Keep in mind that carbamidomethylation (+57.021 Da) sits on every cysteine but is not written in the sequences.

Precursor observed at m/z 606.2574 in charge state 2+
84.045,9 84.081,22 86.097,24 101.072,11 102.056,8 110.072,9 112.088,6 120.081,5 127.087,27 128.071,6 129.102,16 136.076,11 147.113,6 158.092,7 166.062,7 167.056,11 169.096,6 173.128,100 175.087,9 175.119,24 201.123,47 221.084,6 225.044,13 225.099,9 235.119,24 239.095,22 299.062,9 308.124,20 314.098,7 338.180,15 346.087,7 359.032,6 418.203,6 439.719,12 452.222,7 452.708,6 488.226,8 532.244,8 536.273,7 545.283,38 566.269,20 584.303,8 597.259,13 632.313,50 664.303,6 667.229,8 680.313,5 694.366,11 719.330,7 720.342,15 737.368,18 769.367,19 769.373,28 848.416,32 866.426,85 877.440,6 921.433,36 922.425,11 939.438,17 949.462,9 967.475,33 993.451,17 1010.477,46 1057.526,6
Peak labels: 110.072 imm. H; 112.088 imm. R-17; 158.092 y(1)-17; 175.119 y(1); 346.087 b(3); 545.283 y(4); 632.313 y(5); 667.229 b(6); 769.373 y(6); 848.416 y(7)-18; 866.426 y(7)
Candidate peptides:
1) DDDPHSPWSR [almost certain]
Mods: none
Molecular formula: C51H70N16O19
Calculated monoisotopic mass: 1210.5003 Da
Explained intensity: 27%
Backbone bonds with an ion: 5 of 9
Precursor neutral mass: 1210.500 Da
Order not shown by the fragments: P7-S9

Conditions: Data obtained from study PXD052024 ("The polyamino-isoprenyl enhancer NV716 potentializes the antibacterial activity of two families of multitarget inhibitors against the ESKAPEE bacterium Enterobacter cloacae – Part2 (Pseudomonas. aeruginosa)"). Species of origin: Pseudomonas aeruginosa BWHPSA046. Proteolysis: trypsin. The instrument in this experiment was Q Exactive Plus. These are deconvoluted peaks, so an ion of higher charge, the precursor included, can appear at its 1+ m/z.